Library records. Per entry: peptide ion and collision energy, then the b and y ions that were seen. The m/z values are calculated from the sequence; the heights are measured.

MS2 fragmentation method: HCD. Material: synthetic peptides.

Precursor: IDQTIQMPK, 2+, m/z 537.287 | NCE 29
147.113 <135> "y1"
229.118 <440> "b2"
244.166 <740> "y2"
357.177 <145> "b3"
375.206 <356> "y3"
423.231 <50> "y7++"
458.225 <151> "b4"
503.265 <340> "y4"
616.349 <399> "y5"
717.396 <763> "y6"
845.455 <574> "y7"
960.482 <999> "y8"

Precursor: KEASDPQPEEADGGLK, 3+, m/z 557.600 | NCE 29
147.113 <29> "y1"
258.145 <8> "b2"
260.197 <5> "y2"
314.650 <79> "b6++"
317.218 <8> "y3"
329.182 <26> "b3"
374.240 <131> "y4"
378.680 <20> "b7++"
416.214 <19> "b4"
458.225 <637> "y9++"
489.267 <51> "y5"
531.241 <831> "b5"
560.304 <106> "y6"
570.780 <30> "y11++"
628.294 <54> "b6"
689.346 <211> "y7"
756.352 <300> "b7"
818.389 <137> "y8"
915.442 <999> "y9"

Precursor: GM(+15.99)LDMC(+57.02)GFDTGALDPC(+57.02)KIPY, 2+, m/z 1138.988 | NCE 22
205.064 <6> "b2"
279.134 <484> "y2"
318.148 <5> "b3"
392.218 <49> "y3"
433.175 <5> "b4"
520.313 <13> "y4"
564.216 <18> "b5"
724.246 <22> "b6"
777.396 <189> "y6"
781.268 <7> "b7"
892.423 <52> "y7"
922.904 <5> "y16++"
928.336 <28> "b8"
943.383 <34> "b17++"
999.925 <999> "b18++"
1005.507 <18> "y8"
1036.960 <7> "y18++"
1043.363 <39> "b9"
1048.451 <58> "b19++"
1076.544 <16> "y9"
1133.566 <23> "y10"
1144.411 <19> "b10"
1234.614 <28> "y11"
1272.469 <12> "b12"
1349.641 <16> "y12"
1385.553 <42> "b13"
1500.580 <104> "b14"
1553.730 <13> "y14"
1998.843 <35> "b18"

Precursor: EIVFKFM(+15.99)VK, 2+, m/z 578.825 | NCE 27
147.113 <280> "y1"
243.134 <834> "b2"
246.181 <138> "y2"
334.694 <25> "y5++"
342.202 <265> "b3"
393.217 <65> "y3"
408.228 <166> "y6++"
457.762 <999> "y7++"
489.271 <42> "b4"
514.304 <250> "y8++"
540.285 <360> "y4"
668.380 <418> "y5"
764.434 <45> "b6"
815.448 <945> "y6"
911.470 <76> "b7"
914.517 <893> "y7"
1010.538 <82> "b8"

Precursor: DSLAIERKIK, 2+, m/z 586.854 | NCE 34
147.113 <366> "y1"
203.066 <324> "b2"
260.197 <175> "y2"
316.150 <364> "b3"
387.187 <345> "b4"
388.292 <39> "y3"
393.763 <70> "y6++"
429.282 <297> "y7++"
457.259 <11> "b8++"
485.824 <294> "y8++"
513.801 <234> "b9++"
529.340 <437> "y9++"
544.393 <198> "y4"
629.314 <10> "b6"
673.436 <427> "y5"
785.415 <54> "b7"
786.520 <655> "y6"
857.557 <999> "y7"
913.510 <378> "b8"
970.641 <138> "y8"
1026.594 <215> "b9"

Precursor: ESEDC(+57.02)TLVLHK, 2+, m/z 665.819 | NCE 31
147.113 <373> "y1"
217.082 <264> "b2"
284.172 <999> "y2"
346.124 <45> "b3"
397.256 <830> "y3"
435.747 <244> "y7++"
461.151 <56> "b4"
493.260 <180> "y8++"
496.324 <605> "y4"
557.782 <116> "y9++"
601.298 <164> "y10++"
609.408 <450> "y5"
621.182 <20> "b5"
710.456 <650> "y6"
870.487 <538> "y7"
934.382 <19> "b8"
985.514 <633> "y8"
1047.466 <25> "b9"
1114.556 <286> "y9"
1184.525 <54> "b10"
1201.588 <65> "y10"

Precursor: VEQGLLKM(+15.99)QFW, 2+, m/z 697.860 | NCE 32
205.097 <999> "y1"
229.118 <901> "b2"
352.166 <658> "y2"
357.177 <239> "b3"
414.198 <227> "b4"
458.252 <60> "b8++"
480.224 <47> "y3"
491.265 <33> "y7++"
522.281 <43> "b9++"
527.282 <253> "b5"
583.805 <31> "y9++"
595.816 <40> "b10++"
627.260 <130> "y4"
640.366 <194> "b6"
648.326 <24> "y10++"
755.354 <536> "y5"
768.461 <75> "b7"
868.439 <363> "y6"
915.497 <208> "b8"
981.523 <111> "y7"
1038.544 <396> "y8"
1043.555 <321> "b9"
1166.603 <63> "y9"
1190.624 <118> "b10"